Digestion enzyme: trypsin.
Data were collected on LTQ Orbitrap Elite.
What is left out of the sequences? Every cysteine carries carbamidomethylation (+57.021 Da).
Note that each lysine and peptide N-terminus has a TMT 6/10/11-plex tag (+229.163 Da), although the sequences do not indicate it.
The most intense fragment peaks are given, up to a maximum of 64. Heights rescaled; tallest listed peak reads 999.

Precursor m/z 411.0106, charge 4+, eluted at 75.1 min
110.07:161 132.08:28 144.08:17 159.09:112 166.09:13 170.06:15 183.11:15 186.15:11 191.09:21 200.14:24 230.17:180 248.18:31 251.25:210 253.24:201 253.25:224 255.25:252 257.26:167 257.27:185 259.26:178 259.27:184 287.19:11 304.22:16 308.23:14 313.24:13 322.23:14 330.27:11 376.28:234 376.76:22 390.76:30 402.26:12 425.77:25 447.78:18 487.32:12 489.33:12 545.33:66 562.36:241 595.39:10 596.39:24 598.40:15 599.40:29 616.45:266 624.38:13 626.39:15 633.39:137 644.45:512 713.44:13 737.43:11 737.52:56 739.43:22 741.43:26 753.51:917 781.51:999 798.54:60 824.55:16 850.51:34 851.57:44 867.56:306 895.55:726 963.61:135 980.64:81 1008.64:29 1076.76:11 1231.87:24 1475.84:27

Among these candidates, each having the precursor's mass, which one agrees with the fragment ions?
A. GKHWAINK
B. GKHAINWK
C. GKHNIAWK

Option C: GKHNIAWK. Matched fragment ions of the b and y series: 4 for A, 5 for B and 8 for C.

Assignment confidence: 90%
Fragment ions: 376.28 y1, 562.36 y2, 633.39 y3, 287.19 b1, 644.45 b2, 781.51 b3, 895.55 b4, 1008.64 b5, 545.33 y2-NH3, 616.45 a2, 753.51 a3, 867.56 a4, 980.64 a5, 110.07 imm H, 159.09 imm W, 230.17 tag ion